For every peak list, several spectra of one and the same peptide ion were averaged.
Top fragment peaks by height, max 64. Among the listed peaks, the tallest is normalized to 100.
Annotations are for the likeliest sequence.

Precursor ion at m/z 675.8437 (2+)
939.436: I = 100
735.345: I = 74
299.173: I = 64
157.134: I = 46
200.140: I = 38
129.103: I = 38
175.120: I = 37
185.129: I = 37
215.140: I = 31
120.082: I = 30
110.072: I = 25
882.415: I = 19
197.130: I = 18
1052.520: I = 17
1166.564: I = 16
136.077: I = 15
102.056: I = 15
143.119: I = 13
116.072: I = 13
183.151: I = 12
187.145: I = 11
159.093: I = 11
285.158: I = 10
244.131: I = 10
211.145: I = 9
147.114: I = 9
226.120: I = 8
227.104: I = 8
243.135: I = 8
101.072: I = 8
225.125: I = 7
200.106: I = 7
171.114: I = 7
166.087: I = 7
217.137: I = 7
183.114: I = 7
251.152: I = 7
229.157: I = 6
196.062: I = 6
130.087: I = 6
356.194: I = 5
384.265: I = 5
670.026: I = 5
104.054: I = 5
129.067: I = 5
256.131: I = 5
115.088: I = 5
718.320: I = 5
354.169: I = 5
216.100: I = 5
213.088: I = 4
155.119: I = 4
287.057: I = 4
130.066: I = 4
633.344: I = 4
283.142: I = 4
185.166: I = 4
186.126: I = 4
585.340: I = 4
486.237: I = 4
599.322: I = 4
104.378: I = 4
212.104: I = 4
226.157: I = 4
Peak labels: y1 +R 175.120 | y6 735.345 | y7 +F 882.415 | y8 +G 939.436 | y9 +I 1052.520 | y10 +N 1166.564 | b2 +AI 185.129 | b3 +N 299.173 | y6-NH3 718.320 | b6-NH3 599.322 | a2 157.134 | int(IG-CO) 143.119 | int(IG) 171.114 | int(PN) 212.104 | int(PNA) 283.142 | int(NIG) 285.158 | imm(F) 120.082 | imm(Y) 136.077
Possible peptides:
#1 AINIGFPNAYDR | very high, 99%
Modifications: none
Formula: C61H91N17O18
Monoisotopic mass: 1349.6728 Da
Matched intensity: 54%
Backbone bonds with an ion: 6 of 11
Species: Escherichia coli
Order taken from the database: A1-I2, P7-D11

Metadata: The sample analysed here came from Escherichia coli. Ions fragmented via HCD.